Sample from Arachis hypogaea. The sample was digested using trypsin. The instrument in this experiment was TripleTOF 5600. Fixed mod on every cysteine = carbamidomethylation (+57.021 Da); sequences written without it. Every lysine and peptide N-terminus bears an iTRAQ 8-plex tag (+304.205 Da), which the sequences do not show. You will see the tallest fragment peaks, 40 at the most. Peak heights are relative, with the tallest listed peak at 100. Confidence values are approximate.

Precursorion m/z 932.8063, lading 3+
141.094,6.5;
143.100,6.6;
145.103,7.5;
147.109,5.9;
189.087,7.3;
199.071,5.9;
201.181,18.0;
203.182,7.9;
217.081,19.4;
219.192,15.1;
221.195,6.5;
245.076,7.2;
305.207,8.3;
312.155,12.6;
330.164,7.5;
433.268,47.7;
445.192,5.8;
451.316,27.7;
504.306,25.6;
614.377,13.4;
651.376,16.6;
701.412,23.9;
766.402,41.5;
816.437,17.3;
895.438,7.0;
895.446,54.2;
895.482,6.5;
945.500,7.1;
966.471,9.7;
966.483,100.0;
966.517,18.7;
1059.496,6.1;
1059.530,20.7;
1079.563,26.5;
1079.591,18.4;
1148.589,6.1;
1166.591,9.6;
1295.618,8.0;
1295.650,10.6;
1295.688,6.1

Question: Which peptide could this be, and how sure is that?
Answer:
  QAFDEAISELDTLNEDSYK (near certain)

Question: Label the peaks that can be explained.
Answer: 451.316 = y1; 614.377 = y2; 701.412 = y3; 816.437 = y4; 1059.530 = y6; 433.268 = b1; 504.306 = b2; 651.376 = b3; 766.402 = b4; 895.446 = b5; 966.483 = b6; 1079.563 = b7; 1166.591 = b8; 1295.650 = b9; 1148.589 = b8-18; 189.087 = internal-SE-28; 199.071 = internal-SE-18; 217.081 = internal-SE; 245.076 = internal-DE; 312.155 = internal-ISE-18; 330.164 = internal-ISE; 445.192 = internal-SELD